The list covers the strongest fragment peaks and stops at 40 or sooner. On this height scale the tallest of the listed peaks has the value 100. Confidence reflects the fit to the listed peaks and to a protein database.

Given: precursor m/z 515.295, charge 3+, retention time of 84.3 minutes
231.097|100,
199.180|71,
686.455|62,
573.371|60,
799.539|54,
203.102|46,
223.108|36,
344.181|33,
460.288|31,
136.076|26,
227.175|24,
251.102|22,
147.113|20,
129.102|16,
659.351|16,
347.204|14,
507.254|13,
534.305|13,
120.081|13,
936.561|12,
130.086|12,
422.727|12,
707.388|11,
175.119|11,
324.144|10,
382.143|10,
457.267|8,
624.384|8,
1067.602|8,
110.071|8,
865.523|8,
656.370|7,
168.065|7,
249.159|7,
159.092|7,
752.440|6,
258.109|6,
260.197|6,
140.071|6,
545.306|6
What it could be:
  IISYMAIQH[+57.0215]GLIK, probability 0.70
Observed mass: 1542.863 Da
Fragment assignments: y1 (147.113), y2 (260.197), y5 (624.384), y6 (752.440), y7 (865.523), y8 (936.561), y9 (1067.602), y9(2+) (534.305), y11(2+) (659.351), b2 (227.175), y1-18 (129.102), y1-17 (130.086), y12-17(2+) (707.388), a2 (199.180), int(SYM) (382.143), immonium H (110.071), immonium Y (136.076)

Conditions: Species sampled: Nematostella vectensis. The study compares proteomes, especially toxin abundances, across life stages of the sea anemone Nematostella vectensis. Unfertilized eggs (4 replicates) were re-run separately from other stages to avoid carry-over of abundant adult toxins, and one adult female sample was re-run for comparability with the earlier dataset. Proteins were proteolysed with trypsin. Note that the data were acquired on Q Exactive with HCD fragmentation.